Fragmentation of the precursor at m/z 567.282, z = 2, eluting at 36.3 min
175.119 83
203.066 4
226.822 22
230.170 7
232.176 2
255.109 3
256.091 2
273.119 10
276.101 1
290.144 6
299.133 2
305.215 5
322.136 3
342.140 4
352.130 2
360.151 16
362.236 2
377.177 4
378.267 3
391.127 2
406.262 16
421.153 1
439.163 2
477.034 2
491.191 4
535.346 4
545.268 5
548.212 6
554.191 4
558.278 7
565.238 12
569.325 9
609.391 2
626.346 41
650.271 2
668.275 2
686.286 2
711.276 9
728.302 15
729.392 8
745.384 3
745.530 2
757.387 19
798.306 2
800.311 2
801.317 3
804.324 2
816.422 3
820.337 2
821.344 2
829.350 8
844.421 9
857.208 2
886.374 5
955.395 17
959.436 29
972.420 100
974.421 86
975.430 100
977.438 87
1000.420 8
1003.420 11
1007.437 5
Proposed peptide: (tmtpro)-TYGMSDR (99%)
Mods: a TMTpro tag on the N-terminus
Calculated monoisotopic mass: 1132.5507 Da
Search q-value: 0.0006
From protein: enoyl-CoA hydratase (Bd1836, Q6MM12)
Organism: Bdellovibrio bacteriovorus
Neutral mass: 1132.549 Da
Stretches of unproven order: none
Peaks accounted for:
175.119 y1+
273.119 y2-NH3+
276.101 int GMS
290.144 y2+
305.215 intact tag
352.130 int YGM
360.151 y3-NH3+
377.177 y3+
378.267 a1+
391.127 int GMSD
406.262 b1+
439.163 int YGMS
491.191 y4-NH3+
548.212 y5-NH3+
558.278 prec-H2O++
565.238 y5+
569.325 b2+
626.346 b3+
711.276 y6-NH3+
728.302 y6+
729.392 a4+
757.387 b4+
816.422 a5+
844.421 b5+
959.436 b6+

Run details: This one is from Bdellovibrio bacteriovorus HD100. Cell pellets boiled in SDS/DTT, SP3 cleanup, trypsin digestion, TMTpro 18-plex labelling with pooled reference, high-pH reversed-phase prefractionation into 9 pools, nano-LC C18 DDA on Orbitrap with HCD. Sample details: strain: HD100 and K-12 MG1655; material: cell pellet; genotype: wild type; medium: Ca/HEPES buffer. Peptides were produced with trypsin as the protease. Note that the instrument was Orbitrap Fusion Lumos.